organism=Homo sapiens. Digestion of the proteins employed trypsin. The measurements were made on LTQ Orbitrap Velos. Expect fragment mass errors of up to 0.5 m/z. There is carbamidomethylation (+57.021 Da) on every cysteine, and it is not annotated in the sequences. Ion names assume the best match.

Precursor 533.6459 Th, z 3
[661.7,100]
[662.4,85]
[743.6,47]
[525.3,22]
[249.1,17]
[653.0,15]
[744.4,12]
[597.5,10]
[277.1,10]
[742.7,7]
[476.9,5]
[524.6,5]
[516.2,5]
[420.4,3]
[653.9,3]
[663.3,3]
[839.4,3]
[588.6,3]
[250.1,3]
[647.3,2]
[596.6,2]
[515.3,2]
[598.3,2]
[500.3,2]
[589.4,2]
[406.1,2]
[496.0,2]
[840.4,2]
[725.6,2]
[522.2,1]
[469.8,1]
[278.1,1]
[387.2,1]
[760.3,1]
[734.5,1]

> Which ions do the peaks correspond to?
249.1 a2, 277.1 b2, 420.4 y7++, 476.9 y8++, 516.2 b4-H2O, 525.3 y4, 597.5 y10++, 647.3 b5, 653.0 y11-H2O++, 661.7 y11++, 743.6 y12++, 839.4 y7, 840.4 y7 iso1

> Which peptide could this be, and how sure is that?
LYEQILAENEK[Label:2H(4)]LK[Label:2H(4)]
Certainty: 99%

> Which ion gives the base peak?
It is y11++ at m/z 661.7: the last 11 residues (EQILAENEKLK), charge 2+.

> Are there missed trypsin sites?
Count: 0.